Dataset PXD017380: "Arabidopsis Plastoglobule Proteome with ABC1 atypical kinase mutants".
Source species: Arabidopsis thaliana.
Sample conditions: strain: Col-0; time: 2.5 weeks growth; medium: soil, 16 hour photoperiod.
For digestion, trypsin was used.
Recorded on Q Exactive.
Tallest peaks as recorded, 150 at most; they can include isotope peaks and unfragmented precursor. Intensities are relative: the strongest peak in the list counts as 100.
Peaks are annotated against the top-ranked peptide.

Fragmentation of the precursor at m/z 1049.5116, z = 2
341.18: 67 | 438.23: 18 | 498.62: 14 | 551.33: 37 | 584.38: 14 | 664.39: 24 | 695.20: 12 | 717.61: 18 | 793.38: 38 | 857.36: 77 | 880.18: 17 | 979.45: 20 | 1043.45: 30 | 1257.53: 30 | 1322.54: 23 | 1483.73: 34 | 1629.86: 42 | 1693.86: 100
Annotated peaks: 857.36 y7, 1043.45 y8 +W, 341.18 b3 +[+42.0106]-ANL, 438.23 b4 +P, 664.39 b6 +IL, 1257.53 y10-CH4SO
Proposed sequence: [+42.0106]-ANLPILLDYWPSM[+15.9949]FGM[+15.9949]R [strong]
Modifications: acetylation on the N-terminus, oxidation on M13 and oxidation on M16
Chemical formula: C97H144N22O26S2
Matched intensity: 40%
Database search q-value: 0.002
Order not fixed by the main ion series: A1-L3, L7-Y9, P11-R17